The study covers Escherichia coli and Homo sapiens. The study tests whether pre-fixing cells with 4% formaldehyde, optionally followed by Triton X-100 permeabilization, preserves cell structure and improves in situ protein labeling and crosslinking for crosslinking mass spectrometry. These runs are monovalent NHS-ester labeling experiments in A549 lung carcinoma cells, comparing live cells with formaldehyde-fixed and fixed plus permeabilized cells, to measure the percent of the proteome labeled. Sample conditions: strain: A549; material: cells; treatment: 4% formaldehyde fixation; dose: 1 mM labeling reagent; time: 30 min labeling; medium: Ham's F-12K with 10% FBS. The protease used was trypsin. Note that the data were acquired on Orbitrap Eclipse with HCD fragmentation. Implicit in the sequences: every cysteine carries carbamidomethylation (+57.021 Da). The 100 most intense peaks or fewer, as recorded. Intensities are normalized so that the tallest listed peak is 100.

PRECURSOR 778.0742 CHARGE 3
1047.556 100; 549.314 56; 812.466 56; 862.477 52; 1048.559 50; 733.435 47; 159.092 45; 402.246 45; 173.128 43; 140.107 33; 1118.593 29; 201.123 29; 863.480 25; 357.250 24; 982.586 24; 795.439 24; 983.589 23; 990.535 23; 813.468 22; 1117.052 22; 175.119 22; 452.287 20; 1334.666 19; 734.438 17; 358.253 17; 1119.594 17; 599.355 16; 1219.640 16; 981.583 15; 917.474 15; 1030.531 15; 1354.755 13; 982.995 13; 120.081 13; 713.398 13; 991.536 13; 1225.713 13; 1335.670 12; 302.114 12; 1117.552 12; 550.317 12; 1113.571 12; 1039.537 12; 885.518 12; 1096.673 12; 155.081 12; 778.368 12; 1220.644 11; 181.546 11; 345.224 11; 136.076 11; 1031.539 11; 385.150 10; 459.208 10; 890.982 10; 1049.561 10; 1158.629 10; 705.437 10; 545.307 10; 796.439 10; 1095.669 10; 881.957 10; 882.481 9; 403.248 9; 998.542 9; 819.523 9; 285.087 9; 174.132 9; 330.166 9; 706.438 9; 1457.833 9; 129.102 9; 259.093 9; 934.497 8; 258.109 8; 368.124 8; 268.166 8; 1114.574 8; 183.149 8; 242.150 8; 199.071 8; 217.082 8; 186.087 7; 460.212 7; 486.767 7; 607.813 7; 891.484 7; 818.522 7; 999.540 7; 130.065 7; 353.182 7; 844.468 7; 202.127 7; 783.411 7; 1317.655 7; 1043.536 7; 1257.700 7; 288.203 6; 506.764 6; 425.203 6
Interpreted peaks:
120.081,Imm-F
155.081,b2
159.092,Imm-W
175.119,y1
186.087,internal-GQ
199.071,internal-DT-H2O
217.082,internal-DT
258.109,internal-QE
268.166,b3
288.203,y2
302.114,internal-WD
345.224,y3
402.246,y4
403.248,y4 isotope
452.287,b4
486.767,y8-H2O²⁺
545.307,internal-K(prop)FNV
549.314,y5
550.317,y5 isotope
599.355,b5
607.813,b10²⁺
713.398,b6
733.435,y6
734.438,y6 isotope
795.439,b7-NH3
796.439,b7-NH3 isotope
812.466,b7
813.468,b7 isotope
844.468,y7-H2O
862.477,y7
863.480,y7 isotope
990.535,y8
991.536,y8 isotope
998.542,b8
999.540,b8 isotope
1030.531,y9-NH3
1031.539,y9-NH3 isotope
1047.556,y9
1048.559,y9 isotope
1049.561,y9 2nd isotope
1113.571,b9
1114.574,b9 isotope
1118.593,y10
1119.594,y10 isotope
1219.640,y11
1220.644,y11 isotope
1334.666,y12
1335.670,y12 isotope
Proposed sequence: GPIK(prop)FNVWDTAGQEK(prop)FGGLR [probable, 90%]
Modified residues: propionylation on K4 and propionylation on K15 | Elemental formula: C108H162N28O30 | Calculated mass: 2331.2012 Da | Matched intensity: 61% | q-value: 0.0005 | Species: Homo sapiens | Observed mass: 2331.201 Da